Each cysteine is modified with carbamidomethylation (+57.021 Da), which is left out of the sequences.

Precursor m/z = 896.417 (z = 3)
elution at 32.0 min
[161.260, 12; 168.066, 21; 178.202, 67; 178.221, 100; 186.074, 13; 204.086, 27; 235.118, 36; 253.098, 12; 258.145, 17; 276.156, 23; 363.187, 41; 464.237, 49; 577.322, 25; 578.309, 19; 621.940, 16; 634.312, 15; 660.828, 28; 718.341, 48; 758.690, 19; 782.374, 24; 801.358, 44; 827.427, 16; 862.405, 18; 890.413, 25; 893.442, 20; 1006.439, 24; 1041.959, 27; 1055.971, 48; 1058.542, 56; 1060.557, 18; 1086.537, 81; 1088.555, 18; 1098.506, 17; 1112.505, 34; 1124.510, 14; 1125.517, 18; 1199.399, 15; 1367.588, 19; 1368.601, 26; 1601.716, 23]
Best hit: LGEDRKQCVPHDQCACGVLTSEK
ID confidence: almost certain
Calculated monoisotopic mass: 2686.2262 Da | Share of listed intensity explained: 63% | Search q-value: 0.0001 | Order not shown by the fragments: L1-Q7, C8-V9, P10-H11, C14-A15, C16-G17, E22-K23
Assignments:
235.12: internal-PH
258.15: y2-18
276.16: y2
363.19: y3
464.24: y4
577.32: y5
660.83: b11^2
718.34: b12^2
782.37: b13^2
801.36: y14^2
827.43: b7
890.41: precursor-18^3
893.44: y8
1006.44: b17^2
1055.97: b18^2
1058.54: a9
1086.54: b9
1112.51: b19^2
1124.51: y10
1125.52: y10 iso1
1367.59: y12
1368.60: y12 iso1
1601.72: y14

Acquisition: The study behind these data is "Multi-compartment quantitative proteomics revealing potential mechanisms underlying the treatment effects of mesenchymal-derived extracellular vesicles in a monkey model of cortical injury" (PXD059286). Sample origin: Macaca mulatta. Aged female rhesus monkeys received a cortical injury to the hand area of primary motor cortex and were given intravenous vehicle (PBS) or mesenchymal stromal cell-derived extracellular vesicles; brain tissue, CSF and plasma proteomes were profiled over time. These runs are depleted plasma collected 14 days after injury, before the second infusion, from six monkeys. The sample: material: depleted plasma; health: cortical injury of primary motor cortex; time: 14 days after injury (before second infusion). The proteins underwent trypsin digestion. How were the spectra acquired? On Orbitrap Fusion Lumos, using HCD.